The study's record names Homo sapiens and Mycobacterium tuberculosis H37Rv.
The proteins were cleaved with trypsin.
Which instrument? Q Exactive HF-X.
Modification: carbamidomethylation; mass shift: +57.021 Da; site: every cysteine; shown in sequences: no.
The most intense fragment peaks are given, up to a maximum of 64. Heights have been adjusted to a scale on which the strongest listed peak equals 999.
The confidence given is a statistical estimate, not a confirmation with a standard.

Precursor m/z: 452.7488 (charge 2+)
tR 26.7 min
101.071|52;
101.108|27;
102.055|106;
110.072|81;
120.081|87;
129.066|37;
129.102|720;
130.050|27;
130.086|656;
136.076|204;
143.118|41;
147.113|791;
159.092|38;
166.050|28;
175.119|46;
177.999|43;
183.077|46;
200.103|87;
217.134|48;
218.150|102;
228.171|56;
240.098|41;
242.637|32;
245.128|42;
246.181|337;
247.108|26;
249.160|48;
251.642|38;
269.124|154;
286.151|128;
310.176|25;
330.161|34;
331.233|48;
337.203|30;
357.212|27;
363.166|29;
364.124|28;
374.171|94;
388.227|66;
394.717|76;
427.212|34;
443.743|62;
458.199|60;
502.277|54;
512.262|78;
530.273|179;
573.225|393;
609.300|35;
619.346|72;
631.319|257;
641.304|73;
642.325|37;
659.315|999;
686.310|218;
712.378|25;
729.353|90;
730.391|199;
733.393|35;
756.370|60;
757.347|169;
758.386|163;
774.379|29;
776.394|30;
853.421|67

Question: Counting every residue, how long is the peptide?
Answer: 7 amino acid residues.

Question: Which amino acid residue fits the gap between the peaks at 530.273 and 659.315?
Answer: The spacing of 129.042 matches glutamate (E), whose residue mass is 129.043.

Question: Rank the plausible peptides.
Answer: ERPFEVK
Conf.: 95%
Also possible: none

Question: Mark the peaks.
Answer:
Imm-K 101.108
a1 102.055
Imm-F 120.081
y1-H2O 129.102
y1-NH3 130.086
y1 147.113
PF-CO internal 217.134
y2-H2O 228.171
PF internal 245.128
y2 246.181
b2-NH3 269.124
b2 286.151
y5++ 310.176
b5++ 330.161
y3-H2O 357.212
PFE internal 374.171
y6++ 388.227
precursor-H2O++ 443.743
a4 502.277
b4-H2O 512.262
b4 530.273
y5 619.346
a5 631.319
b5-H2O 641.304
b5 659.315
a6 730.391
b6 758.386

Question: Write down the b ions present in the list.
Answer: b2, b4, b5 and b6.